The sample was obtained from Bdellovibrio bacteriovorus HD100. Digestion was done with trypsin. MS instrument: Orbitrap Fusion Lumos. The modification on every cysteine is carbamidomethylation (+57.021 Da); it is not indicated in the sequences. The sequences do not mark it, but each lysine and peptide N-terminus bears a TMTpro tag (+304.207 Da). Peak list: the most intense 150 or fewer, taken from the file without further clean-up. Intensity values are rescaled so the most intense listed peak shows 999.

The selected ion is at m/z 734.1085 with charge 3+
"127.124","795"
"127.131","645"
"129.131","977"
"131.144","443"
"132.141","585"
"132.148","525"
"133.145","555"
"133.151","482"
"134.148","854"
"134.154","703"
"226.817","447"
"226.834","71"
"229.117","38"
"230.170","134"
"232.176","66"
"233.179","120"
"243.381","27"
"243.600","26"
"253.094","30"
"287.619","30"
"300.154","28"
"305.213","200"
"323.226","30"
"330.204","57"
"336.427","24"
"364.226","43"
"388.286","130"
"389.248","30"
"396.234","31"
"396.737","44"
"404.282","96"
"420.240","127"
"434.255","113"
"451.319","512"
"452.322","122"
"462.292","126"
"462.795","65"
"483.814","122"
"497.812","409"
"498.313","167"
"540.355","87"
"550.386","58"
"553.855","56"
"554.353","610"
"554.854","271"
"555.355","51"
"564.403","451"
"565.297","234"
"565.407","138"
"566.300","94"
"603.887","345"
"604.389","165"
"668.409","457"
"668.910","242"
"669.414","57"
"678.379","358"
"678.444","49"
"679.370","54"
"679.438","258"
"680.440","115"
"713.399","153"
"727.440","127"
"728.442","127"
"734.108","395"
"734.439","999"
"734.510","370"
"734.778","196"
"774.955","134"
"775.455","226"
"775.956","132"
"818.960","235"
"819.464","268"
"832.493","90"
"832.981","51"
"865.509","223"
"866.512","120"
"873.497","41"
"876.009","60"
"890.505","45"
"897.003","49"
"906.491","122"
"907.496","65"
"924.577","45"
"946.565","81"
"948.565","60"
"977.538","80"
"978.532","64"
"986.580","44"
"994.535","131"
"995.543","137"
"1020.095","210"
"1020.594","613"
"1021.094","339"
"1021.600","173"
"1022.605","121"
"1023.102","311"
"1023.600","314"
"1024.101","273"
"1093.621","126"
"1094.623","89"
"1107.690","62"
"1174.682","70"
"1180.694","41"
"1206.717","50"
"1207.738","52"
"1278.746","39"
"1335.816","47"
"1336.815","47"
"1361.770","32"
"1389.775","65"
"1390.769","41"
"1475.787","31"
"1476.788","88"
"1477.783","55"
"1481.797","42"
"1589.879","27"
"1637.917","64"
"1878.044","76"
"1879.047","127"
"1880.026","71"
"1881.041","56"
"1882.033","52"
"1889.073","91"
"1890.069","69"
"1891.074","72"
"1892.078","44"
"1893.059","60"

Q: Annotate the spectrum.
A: 734.439 (parent³⁺ iso1); 129.131 (tag reporter); 134.148 (tag reporter); 127.124 (tag reporter); 134.154 (tag reporter); 127.131 (tag reporter); 554.353 (b5²⁺); 132.141 (tag reporter); 133.145 (tag reporter); 132.148 (tag reporter); 451.319 (y1); 133.151 (tag reporter); 668.409 (b7²⁺); 564.403 (y2); 131.144 (tag reporter); 497.812 (b4²⁺); 734.108 (parent³⁺); 603.887 (b6²⁺); 554.854 (b5²⁺ iso1); 819.464 (b9²⁺ iso1); 668.910 (b7²⁺ iso1); 818.960 (b9²⁺); 865.509 (y4); 305.213 (whole tag); 734.778 (parent³⁺ iso2); 498.313 (b4²⁺ iso1); 604.389 (b6²⁺ iso1); 565.407 (y2 iso1); 420.240 (b1); 1093.621 (y6); 462.292 (b3²⁺); 452.322 (y1 iso1); 866.512 (y4 iso1); 1094.623 (y6 iso1); 462.795 (b3²⁺ iso1); 1107.690 (b5); 669.414 (b7²⁺ iso2); 555.355 (b5²⁺ iso2); 1336.815 (b7 iso1); 1335.816 (b7)

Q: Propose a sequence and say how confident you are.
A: DKAALVEWDLK
Estimated confidence: 99%

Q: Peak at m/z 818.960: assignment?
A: m/z: 818.960 | Ion: b9²⁺ | Description: the first 9 residues (DKAALVEWD), charge 2+

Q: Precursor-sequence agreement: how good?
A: The calculated m/z comes out at 734.1101, for an error of -2.2 ppm.

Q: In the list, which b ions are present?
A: b1, b3, b4, b5, b6, b7 and b9.

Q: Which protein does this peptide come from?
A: Dipeptidyl anminopeptidase (Bd2519, Q6MK90), residues 255 to 265.